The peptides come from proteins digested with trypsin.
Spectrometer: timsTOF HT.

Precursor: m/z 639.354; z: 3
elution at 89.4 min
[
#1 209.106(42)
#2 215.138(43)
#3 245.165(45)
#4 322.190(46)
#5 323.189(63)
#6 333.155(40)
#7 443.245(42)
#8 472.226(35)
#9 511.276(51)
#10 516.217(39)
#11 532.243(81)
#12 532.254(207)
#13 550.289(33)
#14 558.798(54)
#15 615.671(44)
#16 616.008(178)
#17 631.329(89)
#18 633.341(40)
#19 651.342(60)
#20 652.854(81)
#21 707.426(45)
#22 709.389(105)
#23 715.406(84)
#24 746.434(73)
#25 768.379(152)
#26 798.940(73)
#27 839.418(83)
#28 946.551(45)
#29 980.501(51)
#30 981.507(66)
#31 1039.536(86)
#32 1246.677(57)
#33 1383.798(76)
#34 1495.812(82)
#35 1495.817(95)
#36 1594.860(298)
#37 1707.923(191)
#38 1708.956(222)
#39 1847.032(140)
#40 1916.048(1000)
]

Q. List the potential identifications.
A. AHIVETLLSIAHVPMER, 0.99

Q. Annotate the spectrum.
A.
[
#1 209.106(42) [b2]
#2 215.138(43) [?]
#3 245.165(45) [?]
#4 322.190(46) [b3]
#5 323.189(63) [?]
#6 333.155(40) [?]
#7 443.245(42) [?]
#8 472.226(35) [?]
#9 511.276(51) [?]
#10 516.217(39) [?]
#11 532.243(81) [?]
#12 532.254(207) [y4]
#13 550.289(33) [b5]
#14 558.798(54) [?]
#15 615.671(44) [y16³⁺]
#16 616.008(178) [?]
#17 631.329(89) [y5]
#18 633.341(40) [precursor-H2O³⁺]
#19 651.342(60) [b6]
#20 652.854(81) [?]
#21 707.426(45) [?]
#22 709.389(105) [?]
#23 715.406(84) [?]
#24 746.434(73) [b7-H2O]
#25 768.379(152) [y6]
#26 798.940(73) [?]
#27 839.418(83) [y7]
#28 946.551(45) [b9-H2O]
#29 980.501(51) [?]
#30 981.507(66) [?]
#31 1039.536(86) [y9]
#32 1246.677(57) [?]
#33 1383.798(76) [?]
#34 1495.812(82) [y13]
#35 1495.817(95) [?]
#36 1594.860(298) [y14]
#37 1707.923(191) [y15]
#38 1708.956(222) [?]
#39 1847.032(140) [?]
#40 1916.048(1000) [precursor]
]